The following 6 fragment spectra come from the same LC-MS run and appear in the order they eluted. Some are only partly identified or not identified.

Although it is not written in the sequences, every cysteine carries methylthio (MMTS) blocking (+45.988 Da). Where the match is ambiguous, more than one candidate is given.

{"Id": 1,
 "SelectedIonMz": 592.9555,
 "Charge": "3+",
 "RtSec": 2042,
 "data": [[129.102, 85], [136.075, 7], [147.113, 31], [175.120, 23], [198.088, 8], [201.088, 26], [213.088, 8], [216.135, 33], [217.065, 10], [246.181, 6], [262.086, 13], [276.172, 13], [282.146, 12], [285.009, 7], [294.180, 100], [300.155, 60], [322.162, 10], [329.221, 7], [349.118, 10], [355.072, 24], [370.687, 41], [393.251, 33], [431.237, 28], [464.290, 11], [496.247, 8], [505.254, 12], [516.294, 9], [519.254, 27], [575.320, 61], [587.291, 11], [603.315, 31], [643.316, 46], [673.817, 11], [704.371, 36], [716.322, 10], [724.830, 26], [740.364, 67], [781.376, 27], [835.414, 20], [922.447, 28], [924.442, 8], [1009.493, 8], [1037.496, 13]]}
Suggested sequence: SKIQDKEGIPPDQQR plus a calcium ion in place of two protons (+37.947 Da), site not determined
Confidence: about even, 40%
Marked peaks:
  175.120 y1
  216.135 b2
  282.146 int. EGI-H2O
  300.155 int. EGI
  322.162 y5^2+
  329.221 b3
  370.687 y6^2+
  431.237 y3
  519.254 b9^2+
  587.291 p-NH3^3+
  643.316 y5
  673.817 b12^2+
  716.322 y12-NH3^2+
  724.830 y12^2+
  740.364 y6
  781.376 y13^2+
  1037.496 b9

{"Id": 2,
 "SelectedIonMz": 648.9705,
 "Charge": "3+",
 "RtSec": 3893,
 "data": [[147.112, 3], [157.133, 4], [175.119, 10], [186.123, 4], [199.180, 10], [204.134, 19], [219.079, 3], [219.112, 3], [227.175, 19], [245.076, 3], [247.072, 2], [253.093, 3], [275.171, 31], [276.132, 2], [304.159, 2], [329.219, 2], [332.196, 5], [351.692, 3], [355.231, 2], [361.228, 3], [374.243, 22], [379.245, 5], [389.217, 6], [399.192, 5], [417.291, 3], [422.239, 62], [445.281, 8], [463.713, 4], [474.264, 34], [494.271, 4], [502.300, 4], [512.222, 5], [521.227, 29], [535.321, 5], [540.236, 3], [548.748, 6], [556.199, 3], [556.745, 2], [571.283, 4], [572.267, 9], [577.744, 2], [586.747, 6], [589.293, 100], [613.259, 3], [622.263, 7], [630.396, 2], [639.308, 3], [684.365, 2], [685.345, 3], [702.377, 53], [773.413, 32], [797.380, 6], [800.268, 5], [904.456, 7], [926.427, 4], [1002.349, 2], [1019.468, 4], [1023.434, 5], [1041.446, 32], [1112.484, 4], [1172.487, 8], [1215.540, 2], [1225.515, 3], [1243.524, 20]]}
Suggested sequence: KIHDTSDEDMAIN(+0.98)GLER
Confidence: almost certain, 98%
Modified residues: deamidation on N13
Order not fixed by the main ion series: K1-H3, T5-D7, G14-L15
Marked peaks:
  175.119 y1
  219.079 int. DM-CO
  245.076 int. DE
  247.072 int. DM
  253.093 int. HD
  304.159 y2
  351.692 y6^2+
  379.245 b3
  399.192 b7^2+
  463.713 b8^2+
  474.264 y4
  494.271 b4
  512.222 b9-H2O^2+
  521.227 b9^2+
  571.283 y5-H2O
  572.267 y5-NH3
  577.744 b10-H2O^2+
  586.747 b10^2+
  589.293 y5
  613.259 b11-H2O^2+
  622.263 b11^2+
  684.365 y6-H2O
  685.345 y6-NH3
  702.377 y6
  773.413 y7
  797.380 b7
  904.456 y8
  926.427 b8
  1023.434 b9-H2O
  1041.446 b9
  1172.487 b10
  1225.515 b11-H2O
  1243.524 b11

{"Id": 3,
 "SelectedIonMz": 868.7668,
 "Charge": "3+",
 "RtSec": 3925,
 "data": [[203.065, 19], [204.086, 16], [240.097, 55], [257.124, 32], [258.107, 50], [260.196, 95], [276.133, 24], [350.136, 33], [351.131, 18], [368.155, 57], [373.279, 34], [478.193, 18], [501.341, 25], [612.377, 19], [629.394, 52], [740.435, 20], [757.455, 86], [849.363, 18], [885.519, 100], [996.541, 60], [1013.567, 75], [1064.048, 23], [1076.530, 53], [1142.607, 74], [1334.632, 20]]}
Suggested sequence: SDFQK(+114.04)EKVEEQEQQQQQIIK
Confidence: more likely than not, 70%
Competing matches: SDFQKEK(+114.04)VEEQEQQQQQIIK - less likely, 20%
Same sequence; the site is what is uncertain.
Marked peaks for the leading candidate:
  203.065 b2
  240.097 int. EQ-H2O
  257.124 int. QQ
  258.107 int. EQ
  260.196 y2
  276.133 int. FQ
  350.136 b3
  373.279 y3
  478.193 b4
  501.341 y4
  612.377 y5-NH3
  629.394 y5
  740.435 y6-NH3
  757.455 y6
  849.363 b6
  885.519 y7
  996.541 y8-NH3
  1013.567 y8
  1064.048 y16^2+
  1076.530 b8
  1142.607 y9
  1334.632 b10

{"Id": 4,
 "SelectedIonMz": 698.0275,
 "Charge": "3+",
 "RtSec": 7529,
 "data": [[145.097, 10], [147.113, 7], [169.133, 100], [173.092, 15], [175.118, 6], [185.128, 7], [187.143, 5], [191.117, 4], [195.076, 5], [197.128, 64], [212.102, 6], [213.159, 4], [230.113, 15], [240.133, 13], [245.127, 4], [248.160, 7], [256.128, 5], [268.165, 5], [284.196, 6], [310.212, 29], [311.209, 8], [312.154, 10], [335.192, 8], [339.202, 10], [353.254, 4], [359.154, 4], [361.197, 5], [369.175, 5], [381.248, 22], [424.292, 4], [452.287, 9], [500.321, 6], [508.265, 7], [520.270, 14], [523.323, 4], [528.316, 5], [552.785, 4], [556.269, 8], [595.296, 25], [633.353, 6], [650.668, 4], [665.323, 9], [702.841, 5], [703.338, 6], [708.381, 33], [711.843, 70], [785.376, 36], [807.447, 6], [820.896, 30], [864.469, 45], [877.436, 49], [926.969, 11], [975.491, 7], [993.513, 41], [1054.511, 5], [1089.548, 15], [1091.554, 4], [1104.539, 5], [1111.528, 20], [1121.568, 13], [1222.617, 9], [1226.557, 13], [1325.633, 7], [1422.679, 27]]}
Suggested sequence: not identified

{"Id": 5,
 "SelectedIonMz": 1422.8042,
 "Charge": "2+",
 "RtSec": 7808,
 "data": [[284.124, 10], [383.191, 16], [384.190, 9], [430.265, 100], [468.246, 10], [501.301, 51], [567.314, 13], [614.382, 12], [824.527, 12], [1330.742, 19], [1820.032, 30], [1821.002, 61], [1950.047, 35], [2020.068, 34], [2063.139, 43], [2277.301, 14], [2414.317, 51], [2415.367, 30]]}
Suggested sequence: TGPKALPDAVTIIEPKEEEPILAPSVK at M+2
Confidence: about even, 60%
Marked peaks:
  284.124 int. PDA
  383.191 int. PDAV
  430.265 y4
  501.301 y5
  614.382 y6
  824.527 y8
  2063.139 y19

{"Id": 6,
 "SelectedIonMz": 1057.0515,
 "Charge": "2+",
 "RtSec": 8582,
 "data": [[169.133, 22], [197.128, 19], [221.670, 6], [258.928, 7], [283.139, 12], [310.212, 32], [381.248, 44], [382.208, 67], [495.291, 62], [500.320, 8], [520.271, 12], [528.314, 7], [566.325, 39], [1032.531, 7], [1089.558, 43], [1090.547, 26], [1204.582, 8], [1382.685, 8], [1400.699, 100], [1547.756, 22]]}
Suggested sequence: (+43.01)-AAPVLAFPVDGPNSTIGGASTK
Confidence: about even, 40%
Marked peaks:
  169.133 int. PV-CO
  197.128 int. PV
  283.139 b3
  310.212 int. PVL
  381.248 int. APVL
  382.208 b4
  495.291 b5
  520.271 y6
  528.314 int. PVLAF
  566.325 b6
  1032.531 y11
  1089.558 y12
  1204.582 y13
  1382.685 y15-H2O
  1400.699 y15
  1547.756 y16

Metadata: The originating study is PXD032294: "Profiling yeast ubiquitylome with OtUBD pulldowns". Species sampled: Saccharomyces cerevisiae. Recorded for this sample: material: whole cell lysate, affinity pulldown eluate; medium: YPD; time: mid-exponential phase. Protease for the digest: trypsin. Analysis was carried out on Q Exactive.